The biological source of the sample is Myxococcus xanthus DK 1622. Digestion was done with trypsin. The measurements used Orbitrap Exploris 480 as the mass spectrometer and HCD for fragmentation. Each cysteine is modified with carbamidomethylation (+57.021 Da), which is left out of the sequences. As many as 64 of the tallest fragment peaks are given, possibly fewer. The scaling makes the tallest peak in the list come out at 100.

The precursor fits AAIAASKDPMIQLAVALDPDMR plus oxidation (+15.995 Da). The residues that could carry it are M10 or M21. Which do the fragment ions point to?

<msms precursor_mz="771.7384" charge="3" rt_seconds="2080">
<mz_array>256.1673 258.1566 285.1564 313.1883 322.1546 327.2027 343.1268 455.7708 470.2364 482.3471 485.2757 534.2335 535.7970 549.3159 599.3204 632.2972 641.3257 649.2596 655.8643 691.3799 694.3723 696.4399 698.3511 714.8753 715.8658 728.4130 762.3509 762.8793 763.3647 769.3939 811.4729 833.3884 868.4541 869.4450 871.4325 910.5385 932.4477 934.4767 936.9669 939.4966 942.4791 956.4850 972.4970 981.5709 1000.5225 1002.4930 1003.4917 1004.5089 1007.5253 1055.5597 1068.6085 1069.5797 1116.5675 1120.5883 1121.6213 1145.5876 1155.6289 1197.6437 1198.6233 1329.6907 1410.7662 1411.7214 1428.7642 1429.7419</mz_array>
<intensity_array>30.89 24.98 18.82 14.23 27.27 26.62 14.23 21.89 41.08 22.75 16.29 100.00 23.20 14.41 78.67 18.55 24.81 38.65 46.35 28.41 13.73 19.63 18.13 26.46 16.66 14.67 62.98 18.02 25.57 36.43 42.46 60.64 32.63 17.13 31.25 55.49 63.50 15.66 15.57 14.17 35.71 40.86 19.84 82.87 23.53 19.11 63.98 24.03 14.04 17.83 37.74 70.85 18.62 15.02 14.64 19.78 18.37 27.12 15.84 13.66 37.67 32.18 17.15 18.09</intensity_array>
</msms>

Ion evidence (y4 at 534.2335, b12++ at 599.3204 and b11 at 1069.5797) fits M21, not M10. The residue carrying it is M21: AAIAASKDPMIQLAVALDPDM(+15.99)R.

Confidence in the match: 99%
Assigned peaks: 256.1673 b3; 258.1566 y2-CH4SO; 313.1883 int. QLA; 322.1546 y2; 327.2027 b4; 470.2364 b10-NH3++; 485.2757 b6; 534.2335 y4; 599.3204 b12++; 649.2596 y5; 655.8643 b13++; 691.3799 b14++; 698.3511 y6-CH4SO; 762.3509 y6; 833.3884 y7; 868.4541 y8-CH4SO; 932.4477 y8; 939.4966 y9-CH4SO; 956.4850 b10; 1003.4917 y9; 1069.5797 b11; 1116.5675 y10; 1197.6437 b12